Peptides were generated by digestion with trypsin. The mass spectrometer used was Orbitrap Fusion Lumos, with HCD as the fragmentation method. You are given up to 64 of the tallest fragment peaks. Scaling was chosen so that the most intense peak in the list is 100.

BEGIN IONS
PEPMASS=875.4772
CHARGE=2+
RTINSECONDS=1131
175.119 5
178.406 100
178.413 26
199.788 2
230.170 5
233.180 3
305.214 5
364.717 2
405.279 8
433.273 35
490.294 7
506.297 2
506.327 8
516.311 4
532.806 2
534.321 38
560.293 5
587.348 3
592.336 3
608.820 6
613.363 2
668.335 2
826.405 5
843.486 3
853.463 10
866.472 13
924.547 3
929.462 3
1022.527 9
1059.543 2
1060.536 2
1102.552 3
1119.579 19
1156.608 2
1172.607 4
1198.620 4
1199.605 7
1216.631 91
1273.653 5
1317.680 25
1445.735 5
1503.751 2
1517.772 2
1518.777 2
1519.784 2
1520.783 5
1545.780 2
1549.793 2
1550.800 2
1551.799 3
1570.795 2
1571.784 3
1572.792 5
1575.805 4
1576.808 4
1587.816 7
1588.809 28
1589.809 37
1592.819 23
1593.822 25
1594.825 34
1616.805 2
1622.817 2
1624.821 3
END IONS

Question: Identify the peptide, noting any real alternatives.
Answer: (tmtpro)-QTPPPVSATSGTFR [99%]

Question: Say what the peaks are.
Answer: [(175.12, "y1"), (305.21, "whole tag"), (405.28, "a1"), (433.27, "b1"), (506.33, "a2"), (516.31, "b2-H2O"), (534.32, "b2"), (560.29, "y11++"), (608.82, "y12++"), (613.36, "b3-H2O"), (668.34, "y6"), (826.41, "y8"), (866.47, "precursor-H2O++"), (924.55, "b6"), (1022.53, "y10"), (1102.55, "y11-NH3"), (1119.58, "y11"), (1198.62, "y12-H2O"), (1199.61, "y12-NH3"), (1216.63, "y12"), (1317.68, "y13")]

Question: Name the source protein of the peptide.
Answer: Homeobox-containing protein 1 (HMBOX1, Q6NT76), residues 252 to 265.

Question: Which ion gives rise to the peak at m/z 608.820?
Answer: The annotation at m/z 608.820 is y12++, which stands for the last 12 residues (PPPVSATSGTFR), charge 2+.

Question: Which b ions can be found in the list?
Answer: b1, b2 and b6.

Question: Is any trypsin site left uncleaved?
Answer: No, none.